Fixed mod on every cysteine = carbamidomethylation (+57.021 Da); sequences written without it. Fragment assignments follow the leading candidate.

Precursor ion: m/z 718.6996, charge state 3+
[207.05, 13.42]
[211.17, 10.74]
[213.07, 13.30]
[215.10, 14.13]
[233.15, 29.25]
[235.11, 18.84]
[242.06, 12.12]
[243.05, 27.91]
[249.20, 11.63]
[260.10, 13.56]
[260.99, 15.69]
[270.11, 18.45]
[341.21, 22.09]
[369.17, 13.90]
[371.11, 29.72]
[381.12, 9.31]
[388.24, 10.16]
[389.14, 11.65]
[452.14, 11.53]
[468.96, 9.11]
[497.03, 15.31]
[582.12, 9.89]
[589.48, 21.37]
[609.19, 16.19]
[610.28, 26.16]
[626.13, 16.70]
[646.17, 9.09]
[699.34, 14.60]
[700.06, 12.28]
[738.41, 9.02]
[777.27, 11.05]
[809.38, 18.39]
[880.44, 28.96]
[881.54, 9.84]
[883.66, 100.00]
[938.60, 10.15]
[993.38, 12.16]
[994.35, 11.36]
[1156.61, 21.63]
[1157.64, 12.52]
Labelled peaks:
388.24 → y3
809.38 → y6
880.44 → y7
993.38 → y8
1156.61 → y9
699.34 → y12(2+)
777.27 → y14(2+)
883.66 → y16(2+)
589.48 → y16(3+)
260.99 → b2
389.14 → b3
938.60 → y17-H2O(2+)
243.05 → b2-H2O
371.11 → b3-H2O
881.54 → y7 13C
1157.64 → y9 13C
Peptide matches:
- EMQPDGVGALYLAYEELKK, probability 99%
Mods: none; Theoretical neutral mass: 2153.0715 Da; Cleavages seen: 9 of 18; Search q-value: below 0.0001; Protein's organism: Bacillus subtilis; Measured neutral mass: 2153.077 Da; Order not shown by the fragments: E1-M2, P4-D5, G6-V7, G8-L10, Y14-E16, L17-K19

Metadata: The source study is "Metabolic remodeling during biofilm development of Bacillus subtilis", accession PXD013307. Species sampled: Bacillus subtilis subsp. subtilis NCIB 3610 = ATCC 6051 = DSM 10. Sample conditions: strain: NCIB 3610; material: pellicle biofilm cells; time: 32 h. Enzyme: trypsin. Precursors were fragmented using HCD. Low-resolution MS/MS; allow 0.5 m/z on fragment masses.